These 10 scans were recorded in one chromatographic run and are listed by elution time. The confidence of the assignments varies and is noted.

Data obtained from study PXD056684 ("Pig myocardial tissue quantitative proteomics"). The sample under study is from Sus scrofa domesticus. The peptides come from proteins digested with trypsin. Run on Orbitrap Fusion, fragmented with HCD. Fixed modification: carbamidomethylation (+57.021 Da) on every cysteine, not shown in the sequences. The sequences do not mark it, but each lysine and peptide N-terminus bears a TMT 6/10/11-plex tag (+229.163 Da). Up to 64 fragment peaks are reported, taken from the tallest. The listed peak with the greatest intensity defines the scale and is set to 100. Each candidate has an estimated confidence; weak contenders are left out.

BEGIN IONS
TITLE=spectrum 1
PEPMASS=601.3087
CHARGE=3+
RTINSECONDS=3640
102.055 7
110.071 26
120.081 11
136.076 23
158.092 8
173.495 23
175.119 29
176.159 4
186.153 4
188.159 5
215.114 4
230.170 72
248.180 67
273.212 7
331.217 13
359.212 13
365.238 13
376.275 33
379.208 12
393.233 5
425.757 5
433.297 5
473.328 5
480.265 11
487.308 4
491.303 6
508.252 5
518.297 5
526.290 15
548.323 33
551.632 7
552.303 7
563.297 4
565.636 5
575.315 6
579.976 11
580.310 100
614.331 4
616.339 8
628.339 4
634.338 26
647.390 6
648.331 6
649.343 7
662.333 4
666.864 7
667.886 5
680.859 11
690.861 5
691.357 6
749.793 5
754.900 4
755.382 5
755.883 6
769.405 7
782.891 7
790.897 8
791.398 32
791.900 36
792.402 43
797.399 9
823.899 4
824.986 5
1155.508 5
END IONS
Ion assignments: E immonium (102.055), Y immonium (136.076), cleaved tag (230.170), a1 (365.238), y1 (376.275), b1 (393.233), b2 (480.265), y2 (491.303), y3 (548.323), b4 (634.338), y4 (647.390), a5 (769.405), b5 (797.399), b8 (1155.508)
Proposed peptides:
1. YSPGYNEDVGDK | strong
Observed mass: 1800.904 Da

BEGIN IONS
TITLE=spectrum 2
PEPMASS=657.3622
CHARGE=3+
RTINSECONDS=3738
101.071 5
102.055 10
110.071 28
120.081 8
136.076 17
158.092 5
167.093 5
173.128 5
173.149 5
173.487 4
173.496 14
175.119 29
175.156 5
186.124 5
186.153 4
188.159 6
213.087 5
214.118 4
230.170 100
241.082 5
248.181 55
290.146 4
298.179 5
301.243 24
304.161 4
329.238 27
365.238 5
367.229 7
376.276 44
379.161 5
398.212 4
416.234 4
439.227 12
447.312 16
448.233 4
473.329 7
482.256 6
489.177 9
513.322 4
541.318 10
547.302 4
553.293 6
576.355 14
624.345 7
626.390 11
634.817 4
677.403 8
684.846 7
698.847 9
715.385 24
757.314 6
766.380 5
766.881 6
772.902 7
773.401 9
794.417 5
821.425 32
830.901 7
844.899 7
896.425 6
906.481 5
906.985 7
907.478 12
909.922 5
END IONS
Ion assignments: Q immonium (101.071), Y immonium (136.076), y1-NH3 (158.092), y1 (175.119), cleaved tag (230.170), a1 (301.243), b1 (329.238), a3 (513.322), b3 (541.318), y10 2+ (715.385), y11 2+ (772.902), y11 2+ M+1 (773.401), y7 (794.417), y12 2+ (821.425)
Proposed peptides:
1. VPN[+0.9840]DKYYGAQTVR | weak
Observed mass: 1969.065 Da

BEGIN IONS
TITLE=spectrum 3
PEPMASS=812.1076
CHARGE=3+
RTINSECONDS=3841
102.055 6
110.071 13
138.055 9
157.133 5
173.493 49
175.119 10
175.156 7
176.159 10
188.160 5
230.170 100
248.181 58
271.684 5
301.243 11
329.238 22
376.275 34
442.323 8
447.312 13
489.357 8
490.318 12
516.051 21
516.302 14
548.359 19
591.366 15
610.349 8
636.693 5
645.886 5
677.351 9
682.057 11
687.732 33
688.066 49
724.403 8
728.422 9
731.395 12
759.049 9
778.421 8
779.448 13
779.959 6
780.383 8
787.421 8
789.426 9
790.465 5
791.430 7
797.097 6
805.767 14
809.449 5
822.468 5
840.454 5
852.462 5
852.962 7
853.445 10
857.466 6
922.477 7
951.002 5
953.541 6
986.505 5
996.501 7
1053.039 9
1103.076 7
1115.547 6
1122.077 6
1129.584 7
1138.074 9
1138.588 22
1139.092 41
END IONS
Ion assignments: E immonium (102.055), H immonium (110.071), cleaved tag (230.170), a1 (301.243), b1 (329.238), y1 (376.275), b2 (442.323), y2 (490.318), y3 (591.366), b6 2+ (610.349), b8 2+ (724.403), y4 (728.422), b4 (731.395), p-H2O 3+ (805.767), b10 2+ (853.445), y5 (857.466), y6 (986.505), y12 2+ (996.501), y13 2+ (1053.039), y7 (1115.547)
Proposed peptides:
1. VICEMKVEEEHTNK selected as M+1 | very strong
From protein: Acyl-coenzyme A thioesterase 13 (ACOT13, A0A8D2BPI2) | Protein's organism: Sus scrofa | Observed mass: 2433.301 Da (M+1 peak)

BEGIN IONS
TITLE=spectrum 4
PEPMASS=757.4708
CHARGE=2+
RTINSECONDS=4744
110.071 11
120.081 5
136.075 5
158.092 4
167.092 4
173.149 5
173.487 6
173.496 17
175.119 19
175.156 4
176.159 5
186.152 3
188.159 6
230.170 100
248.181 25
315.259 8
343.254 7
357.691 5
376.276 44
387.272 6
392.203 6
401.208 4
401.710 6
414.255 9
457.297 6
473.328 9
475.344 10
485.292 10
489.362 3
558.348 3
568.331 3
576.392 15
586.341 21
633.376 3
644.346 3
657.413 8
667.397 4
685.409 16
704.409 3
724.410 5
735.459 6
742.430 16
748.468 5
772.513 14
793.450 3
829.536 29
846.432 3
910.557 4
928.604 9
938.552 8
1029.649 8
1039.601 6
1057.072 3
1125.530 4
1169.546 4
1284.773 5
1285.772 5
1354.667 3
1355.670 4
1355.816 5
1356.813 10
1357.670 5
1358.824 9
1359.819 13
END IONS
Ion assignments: cleaved tag (230.170), y1 (376.276), b2 (414.255), a3 (457.297), y2 (475.344), b3 (485.292), a4 (558.348), b4-H2O (568.331), y3 (576.392), b4 (586.341), a5 (657.413), b5-H2O (667.397), b5 (685.409), b6 (742.430), p-H2O 2+ (748.468), y5 (772.513), y6 (829.536), a8 (910.557), y7 (928.604), b8 (938.552), y8 (1029.649), b9 (1039.601)
Proposed peptides:
1. PSATVGPVTVK | very strong
Observed mass: 1512.927 Da

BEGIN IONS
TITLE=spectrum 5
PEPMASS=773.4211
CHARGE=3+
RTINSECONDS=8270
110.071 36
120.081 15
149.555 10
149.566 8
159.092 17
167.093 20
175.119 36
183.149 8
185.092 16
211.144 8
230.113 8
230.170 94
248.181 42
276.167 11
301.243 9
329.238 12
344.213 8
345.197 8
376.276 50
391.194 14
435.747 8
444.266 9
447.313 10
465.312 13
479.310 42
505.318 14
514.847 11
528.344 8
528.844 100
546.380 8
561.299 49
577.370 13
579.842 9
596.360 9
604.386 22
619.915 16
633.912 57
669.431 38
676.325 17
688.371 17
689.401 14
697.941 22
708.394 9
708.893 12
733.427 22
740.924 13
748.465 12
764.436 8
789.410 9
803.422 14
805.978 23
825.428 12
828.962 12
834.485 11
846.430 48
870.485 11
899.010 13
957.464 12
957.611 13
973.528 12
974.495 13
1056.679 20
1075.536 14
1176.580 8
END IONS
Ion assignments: H immonium (110.071), F immonium (120.081), cleaved tag (230.170), b1 (344.213), y1 (376.276), y5 2+ (435.747), y2 (505.318), y3 (604.386), y4 (733.427), b6 (803.422), y5 (870.485), b8 (973.528)
Proposed peptides:
1. NFGPTGIGFGGLTHQ[+0.9840]VEK | strong
From protein: Cysteine and glycine rich protein 3 (CSRP3, F6Q6A7) | Protein's organism: Sus scrofa | Observed mass: 2317.241 Da

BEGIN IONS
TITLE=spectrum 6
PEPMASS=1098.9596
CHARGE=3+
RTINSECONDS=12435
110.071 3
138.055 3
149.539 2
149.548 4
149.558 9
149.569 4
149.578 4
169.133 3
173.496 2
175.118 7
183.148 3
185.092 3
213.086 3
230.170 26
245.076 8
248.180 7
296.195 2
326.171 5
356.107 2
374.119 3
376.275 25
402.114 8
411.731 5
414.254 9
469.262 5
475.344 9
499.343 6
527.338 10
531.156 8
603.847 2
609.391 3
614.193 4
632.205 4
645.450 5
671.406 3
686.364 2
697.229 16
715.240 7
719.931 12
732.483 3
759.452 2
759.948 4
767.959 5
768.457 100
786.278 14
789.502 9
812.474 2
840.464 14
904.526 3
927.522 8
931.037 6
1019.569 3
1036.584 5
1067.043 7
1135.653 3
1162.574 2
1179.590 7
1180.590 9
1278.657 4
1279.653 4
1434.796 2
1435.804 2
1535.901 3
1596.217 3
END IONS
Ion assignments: y1 (175.118), internal PS (185.092), internal DP (213.086), cleaved tag (230.170), internal PVV (296.195), internal EPV (326.171), b2 (414.254), a3 (499.343), b3 (527.338), internal PPGK (609.391), y10 2+ (671.406), y11 2+ (719.931), y12-H2O 2+ (759.452), y12-NH3 2+ (759.948), y12 2+ (768.457), a6 (812.474), b6 (840.464), y8 (927.522), y15 2+ (931.037), b8 (1036.584), b9 (1135.653), b12 (1434.796), b12 M+1 (1435.804), y12 (1535.901)
Proposed peptides:
1. PSLPSEPVVALDPIDPPGKPEVINVTR | strong
Observed mass: 3293.857 Da

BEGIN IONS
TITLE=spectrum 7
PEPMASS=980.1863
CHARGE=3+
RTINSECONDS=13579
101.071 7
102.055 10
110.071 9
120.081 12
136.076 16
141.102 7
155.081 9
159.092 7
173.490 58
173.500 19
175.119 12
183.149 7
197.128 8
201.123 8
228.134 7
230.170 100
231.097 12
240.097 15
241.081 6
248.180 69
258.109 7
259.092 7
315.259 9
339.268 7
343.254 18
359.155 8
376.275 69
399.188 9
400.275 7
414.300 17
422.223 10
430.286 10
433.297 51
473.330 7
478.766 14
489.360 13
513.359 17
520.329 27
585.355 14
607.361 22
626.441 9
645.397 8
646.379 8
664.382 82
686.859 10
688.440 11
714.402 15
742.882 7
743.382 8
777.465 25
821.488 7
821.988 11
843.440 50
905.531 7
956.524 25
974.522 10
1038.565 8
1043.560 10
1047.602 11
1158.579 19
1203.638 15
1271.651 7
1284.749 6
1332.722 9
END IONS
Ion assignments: Q immonium (101.071), F immonium (120.081), W immonium (159.092), y1 (175.119), cleaved tag (230.170), a1 (315.259), b1 (343.254), b2 (414.300), y9 2+ (478.766), b3 (513.359), y17 2+ (843.440), y9 (956.524), y10 (1043.560)
Proposed peptides:
1. LAVSSAQAFFPTTGSAQSWGPAGLLSR selected as M+2 | weak
Observed mass: 2937.537 Da (M+2 peak)

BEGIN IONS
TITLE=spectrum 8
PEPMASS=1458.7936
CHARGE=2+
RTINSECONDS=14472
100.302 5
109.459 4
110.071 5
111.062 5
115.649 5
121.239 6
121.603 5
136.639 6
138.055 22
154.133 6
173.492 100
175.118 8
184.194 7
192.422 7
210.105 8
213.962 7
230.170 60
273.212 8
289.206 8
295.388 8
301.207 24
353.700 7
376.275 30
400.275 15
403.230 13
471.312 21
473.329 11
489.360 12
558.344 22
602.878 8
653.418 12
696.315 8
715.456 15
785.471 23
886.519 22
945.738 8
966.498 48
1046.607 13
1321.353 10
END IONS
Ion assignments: cleaved tag (230.170), a1 (273.212), b1 (301.207), y1 (376.275), b2 (400.275), b3 (471.312), y2 (489.360), b4 (558.344), b5-H2O (653.418), b6 (785.471), b7 (886.519), y7 (1046.607)
Proposed peptides:
1. AVASLNTPFMPSNPNVSPMEIIK selected as M+1 | strong
Observed mass: 2915.573 Da (M+1 peak)

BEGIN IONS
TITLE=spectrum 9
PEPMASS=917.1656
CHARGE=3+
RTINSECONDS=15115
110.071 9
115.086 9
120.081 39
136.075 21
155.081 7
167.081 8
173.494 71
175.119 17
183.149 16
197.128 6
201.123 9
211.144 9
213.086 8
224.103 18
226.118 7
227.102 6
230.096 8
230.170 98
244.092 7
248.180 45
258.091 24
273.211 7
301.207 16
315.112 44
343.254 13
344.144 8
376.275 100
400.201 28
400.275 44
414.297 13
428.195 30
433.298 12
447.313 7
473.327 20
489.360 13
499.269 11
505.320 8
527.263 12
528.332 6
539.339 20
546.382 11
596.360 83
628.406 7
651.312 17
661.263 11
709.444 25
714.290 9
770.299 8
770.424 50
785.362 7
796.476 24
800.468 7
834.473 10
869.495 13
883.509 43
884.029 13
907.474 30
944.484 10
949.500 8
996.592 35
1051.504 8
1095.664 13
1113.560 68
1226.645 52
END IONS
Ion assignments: Y immonium (136.075), internal LP-CO (183.149), internal VP (197.128), internal LS (201.123), internal LP (211.144), internal PC-CO (230.096), cleaved tag (230.170), internal PC (258.091), a1 (273.211), b1 (301.207), internal PCG (315.112), internal DVE (344.144), y1 (376.275), b2 (400.275), internal LPCG (428.195), internal PCGLV (527.263), y2 (539.339), y3 (596.360), y4 (709.444), b6 (770.424), y5 (796.476), b7 (869.495), y6 (883.509), y7 (996.592), y8 (1095.664), b9 (1113.560), b10 (1226.645)
Proposed peptides:
1. AVPTGDVEDLPCGLVLSSIGYK selected as M+1 | very strong
Observed mass: 2748.475 Da (M+1 peak)

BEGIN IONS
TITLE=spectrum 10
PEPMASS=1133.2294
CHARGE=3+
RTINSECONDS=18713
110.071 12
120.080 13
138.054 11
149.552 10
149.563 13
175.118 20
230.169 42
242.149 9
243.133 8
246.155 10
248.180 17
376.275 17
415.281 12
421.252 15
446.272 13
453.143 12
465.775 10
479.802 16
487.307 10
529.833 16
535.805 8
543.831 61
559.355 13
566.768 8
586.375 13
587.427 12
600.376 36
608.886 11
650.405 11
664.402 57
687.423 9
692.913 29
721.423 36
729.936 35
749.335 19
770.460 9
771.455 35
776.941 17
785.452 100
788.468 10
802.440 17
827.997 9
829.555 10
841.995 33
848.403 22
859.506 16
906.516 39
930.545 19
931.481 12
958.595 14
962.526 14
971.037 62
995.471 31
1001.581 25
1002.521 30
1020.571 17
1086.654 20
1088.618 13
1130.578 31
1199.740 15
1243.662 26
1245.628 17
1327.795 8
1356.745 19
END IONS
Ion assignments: H immonium (110.071), F immonium (120.080), y1 (175.118), cleaved tag (230.169), y2 (246.155), b3 (487.307), y9 2+ (566.768), b5 (687.423), y6 (749.335), b6-H2O (770.460), b6 (788.468), y7 (848.403), b7 (859.506), b8 (930.545), y8 (995.471), b9 (1001.581), b10 (1088.618)
Proposed peptides:
1. SLGLSTAAASMFGN[+0.9840]DGSELILHFVTQCNAR | weak
2. SLGLSTAAASMFGNDGSELILHFVTQCNAR selected as M+1 | weak
The 1 Da shift has two readings: isotope or deamidation.
Observed mass: 3396.666 Da